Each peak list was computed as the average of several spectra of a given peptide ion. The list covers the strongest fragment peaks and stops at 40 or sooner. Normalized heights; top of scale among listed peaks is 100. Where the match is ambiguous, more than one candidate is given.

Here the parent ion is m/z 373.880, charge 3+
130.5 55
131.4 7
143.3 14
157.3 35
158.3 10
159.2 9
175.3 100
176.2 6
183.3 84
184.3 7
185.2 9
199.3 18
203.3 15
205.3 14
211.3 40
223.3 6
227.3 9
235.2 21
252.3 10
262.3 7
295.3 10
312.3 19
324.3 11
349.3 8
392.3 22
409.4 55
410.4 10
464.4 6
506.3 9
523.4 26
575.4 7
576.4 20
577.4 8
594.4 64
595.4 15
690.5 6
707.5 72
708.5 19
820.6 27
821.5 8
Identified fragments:
175.3 y1
312.3 y2
409.4 y3
205.3 y3++
523.4 y4
262.3 y4++
594.4 y5
707.5 y6
820.6 y7
203.3 b2
295.3 y2-NH3
392.3 y3-NH3
506.3 y4-NH3
690.5 y6-NH3
185.2 b2-H2O
464.4 b9-H2O++
410.4 y3 13C
595.4 y5 13C
708.5 y6 13C
821.5 y7 13C
Assignment: TTPLLANPHR
Reliability: confident
Modified residues: none; Molecular formula: C49H82N16O14; Calculated mass: 1118.6196 Da; Matched intensity: 57%; Bonds covered: 8 of 9; Order taken from the database: none

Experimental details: Source species: Zea mays. The method of fragmentation was HCD. Expect fragment mass errors of up to 0.5 m/z.